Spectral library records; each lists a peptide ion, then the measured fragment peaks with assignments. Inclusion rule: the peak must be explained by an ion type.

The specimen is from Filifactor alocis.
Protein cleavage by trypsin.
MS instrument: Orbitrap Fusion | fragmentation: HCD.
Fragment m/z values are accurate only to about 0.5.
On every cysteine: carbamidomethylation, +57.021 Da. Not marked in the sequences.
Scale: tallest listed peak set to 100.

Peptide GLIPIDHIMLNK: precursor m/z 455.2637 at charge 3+
• 143.03,74 = a2
• 147.08,18 = y1
• 171.01,29 = b2
• 244.03,16 = y2-NH3
• 261.11,27 = y2
• 361.07,20 = y9+++
• 374.17,14 = y3
• 378.18,9 = y6++
• 505.16,26 = y4
• 506.14,11 = y4 13C
• 531.84,16 = y9-H2O++
• 540.92,100 = y9++
• 618.36,16 = y5
• 755.36,19 = y6
• 756.37,10 = y6 13C
• 870.40,55 = y7
• 871.40,19 = y7 13C
• 983.44,16 = y8
P(correct): 0.99

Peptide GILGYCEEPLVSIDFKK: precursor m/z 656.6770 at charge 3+
• 143.04,67 = a2
• 171.09,40 = b2
• 275.26,9 = y2
• 284.11,11 = b3
• 476.28,9 = a5
• 523.73,17 = y9++
• 537.34,22 = y4
• 650.27,18 = y5
• 652.69,14 = y11++
• 733.01,49 = y12++
• 737.37,58 = y6
• 738.49,17 = y6 13C
• 814.54,27 = y13++
• 836.39,42 = y7
• 837.44,21 = y7 13C
• 842.98,68 = y14++
• 899.86,32 = y15++
• 1046.44,100 = y9
• 1047.51,49 = y9 13C
• 1175.66,24 = y10
• 1176.71,13 = y10 13C
• 1304.62,21 = y11
P(correct): 0.99

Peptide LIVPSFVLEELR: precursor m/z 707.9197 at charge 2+
• 157.05,3 = y1-H2O
• 199.13,41 = a2
• 227.15,67 = b2
• 288.15,5 = y2
• 326.17,6 = b3
• 417.22,3 = y3
• 545.20,26 = y9++
• 594.86,11 = y10++
• 659.36,15 = y5
• 660.29,4 = y5 13C
• 758.37,10 = y6
• 759.44,3 = y6 13C
• 905.39,10 = y7
• 906.38,5 = y7 13C
• 992.44,18 = y8
• 993.47,10 = y8 13C
• 1089.44,100 = y9
• 1090.45,57 = y9 13C
• 1171.51,5 = y10-NH3
• 1188.52,16 = y10
• 1189.51,8 = y10 13C
P(correct): 0.99

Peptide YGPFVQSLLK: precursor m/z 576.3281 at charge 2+
• 147.02,7 = y1
• 221.03,14 = b2
• 460.27,7 = y4
• 466.43,100 = y8++
• 494.78,6 = y9++
• 564.33,7 = b5
• 588.32,21 = y5
• 687.36,31 = y6
• 688.41,12 = y6 13C
• 834.40,27 = y7
• 835.41,10 = y7 13C
• 931.48,13 = y8
• 988.51,10 = y9
P(correct): 0.99